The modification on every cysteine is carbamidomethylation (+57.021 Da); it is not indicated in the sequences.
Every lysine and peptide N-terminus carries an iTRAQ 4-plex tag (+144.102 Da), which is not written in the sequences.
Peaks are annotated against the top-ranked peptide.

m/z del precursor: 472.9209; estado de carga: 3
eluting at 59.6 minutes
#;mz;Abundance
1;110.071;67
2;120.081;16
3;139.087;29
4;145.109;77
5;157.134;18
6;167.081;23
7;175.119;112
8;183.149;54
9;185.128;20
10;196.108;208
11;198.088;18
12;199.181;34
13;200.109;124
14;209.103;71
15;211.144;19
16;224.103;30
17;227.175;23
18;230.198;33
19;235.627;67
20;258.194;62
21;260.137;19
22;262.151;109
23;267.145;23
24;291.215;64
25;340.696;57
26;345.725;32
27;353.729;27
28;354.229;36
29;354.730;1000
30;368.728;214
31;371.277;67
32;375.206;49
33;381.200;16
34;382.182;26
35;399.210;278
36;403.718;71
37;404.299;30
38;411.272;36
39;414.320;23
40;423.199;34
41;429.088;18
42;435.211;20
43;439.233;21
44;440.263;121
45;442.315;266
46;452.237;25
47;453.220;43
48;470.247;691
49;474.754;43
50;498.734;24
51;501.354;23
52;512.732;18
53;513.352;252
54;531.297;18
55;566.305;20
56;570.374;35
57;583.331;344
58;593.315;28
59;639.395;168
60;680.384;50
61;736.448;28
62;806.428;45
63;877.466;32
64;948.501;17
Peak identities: y1 +R = 175.119, y2 +S = 262.151, y3 +H = 399.210, y3(2+) = 200.109, y4 +A = 470.247, y4(2+) = 235.627, y5 +L = 583.331, y6 +P = 680.384, y6(2+) = 340.696, b1 +L = 258.194, b2 +L = 371.277, b3 +A = 442.315, b4 +A = 513.352, b5 +G = 570.374, y3-H2O = 381.200, y3-NH3 = 382.182, y4-H2O = 452.237, y4-NH3 = 453.220, y5-NH3 = 566.305, y7-H3PO4(2+) = 375.206, y8-H3PO4 = 806.428, y8-H3PO4(2+) = 403.718, y9-H3PO4 = 877.466, y9-H3PO4(2+) = 439.233, y10-H3PO4 = 948.501, y10-H3PO4(2+) = 474.754, y11-H3PO4(2+) = 531.297, b6-H3PO4 = 639.395, b7-H3PO4 = 736.448, a1 = 230.198, a3 = 414.320, precursor-H3PO4(3+) = 440.263, int. LA-CO = 157.134, int. PL-CO = 183.149, int. LA = 185.128, int. AH = 209.103, int. PL = 211.144, imm. H = 110.071, whole tag = 145.109
First choice: LLAAGS[Phospho]PLAHSR (high)
Elemental formula: C56[13C]3H102N18[15N]O19P
Calculated mass: 1415.7408 Da
Precursor mass error: +0.1 ppm
Intensity explained: 64%
Neutral mass: 1415.741 Da

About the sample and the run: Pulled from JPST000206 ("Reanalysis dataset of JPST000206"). The sample originates from Homo sapiens. Sample conditions: strain: HCT116; material: cells; extract: IMAC phosphopeptide enrichment; itraq mix: metastatic clone (116, 117) and non-metastatic parent clone (114, 115). Protease: trypsin. The instrument used was LTQ Orbitrap Velos.